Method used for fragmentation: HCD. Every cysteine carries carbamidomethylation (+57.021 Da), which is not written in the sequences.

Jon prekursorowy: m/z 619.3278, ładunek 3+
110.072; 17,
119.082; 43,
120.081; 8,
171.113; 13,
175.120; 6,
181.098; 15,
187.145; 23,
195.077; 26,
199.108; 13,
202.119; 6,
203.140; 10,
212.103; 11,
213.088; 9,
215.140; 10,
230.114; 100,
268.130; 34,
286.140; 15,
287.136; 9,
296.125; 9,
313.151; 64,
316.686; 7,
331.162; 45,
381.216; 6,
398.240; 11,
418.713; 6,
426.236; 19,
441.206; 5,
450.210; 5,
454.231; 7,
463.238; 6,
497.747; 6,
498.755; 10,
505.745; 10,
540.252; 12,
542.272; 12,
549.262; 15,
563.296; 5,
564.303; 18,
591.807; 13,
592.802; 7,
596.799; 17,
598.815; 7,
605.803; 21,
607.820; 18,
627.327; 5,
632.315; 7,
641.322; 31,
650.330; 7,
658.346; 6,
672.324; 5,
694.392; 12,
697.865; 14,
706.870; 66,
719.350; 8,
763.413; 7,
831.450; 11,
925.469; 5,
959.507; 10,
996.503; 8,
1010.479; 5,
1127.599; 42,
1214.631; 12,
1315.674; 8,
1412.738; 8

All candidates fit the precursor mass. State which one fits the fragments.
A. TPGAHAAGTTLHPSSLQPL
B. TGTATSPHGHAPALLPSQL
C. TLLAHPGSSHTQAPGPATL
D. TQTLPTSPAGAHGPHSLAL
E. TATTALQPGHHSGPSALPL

Result: D, TQTLPTSPAGAHGPHSLAL.

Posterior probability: 99%
Identified fragments:
y2: 203.14
y7: 694.39
y8: 831.45
y10: 959.51
y12: 1127.60
y12^2+: 564.30
y13: 1214.63
y13^2+: 607.82
y14: 1315.67
y14^2+: 658.35
y15: 1412.74
y15^2+: 706.87
y16^2+: 763.41
b2: 230.11
b3: 331.16
y13-18^2+: 598.82
y15-18^2+: 697.87
b2-18: 212.10
b2-17: 213.09
b3-18: 313.15
b4-18: 426.24
a2: 202.12
int(PT-28): 171.11
int(PT-18): 181.10
int(TL-28): 187.15
int(PT): 199.11
int(TL): 215.14
int(PTS-18): 268.13
int(PTS): 286.14
int(PTSPA): 454.23
imm H: 110.07